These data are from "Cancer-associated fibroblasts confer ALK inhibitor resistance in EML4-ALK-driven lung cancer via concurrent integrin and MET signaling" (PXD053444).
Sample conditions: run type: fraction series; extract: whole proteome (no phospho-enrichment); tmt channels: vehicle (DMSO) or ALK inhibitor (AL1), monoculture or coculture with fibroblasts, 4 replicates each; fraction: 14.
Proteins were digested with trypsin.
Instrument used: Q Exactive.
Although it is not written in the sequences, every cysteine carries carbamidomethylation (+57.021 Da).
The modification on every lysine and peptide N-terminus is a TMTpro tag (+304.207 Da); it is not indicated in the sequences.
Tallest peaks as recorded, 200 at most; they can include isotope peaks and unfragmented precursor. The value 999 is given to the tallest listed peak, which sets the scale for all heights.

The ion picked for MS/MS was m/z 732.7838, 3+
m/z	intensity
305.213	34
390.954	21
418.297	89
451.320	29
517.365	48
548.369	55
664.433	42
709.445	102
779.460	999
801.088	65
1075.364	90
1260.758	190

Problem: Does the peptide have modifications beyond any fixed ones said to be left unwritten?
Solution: No, none to report.

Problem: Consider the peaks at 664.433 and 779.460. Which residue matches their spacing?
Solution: Observed 115.027, residue mass 115.027, matched to aspartate (D).

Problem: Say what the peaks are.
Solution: 305.213 is tag ion | 418.297 is b1+ | 451.320 is y1+ | 517.365 is b2+ | 548.369 is y2+ | 664.433 is b3+ | 709.445 is y9++ | 779.460 is b4+

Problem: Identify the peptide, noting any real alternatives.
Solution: IVFDPRYLLLNPK
Assignment confidence: very strong, 99%
Not ruled out: none found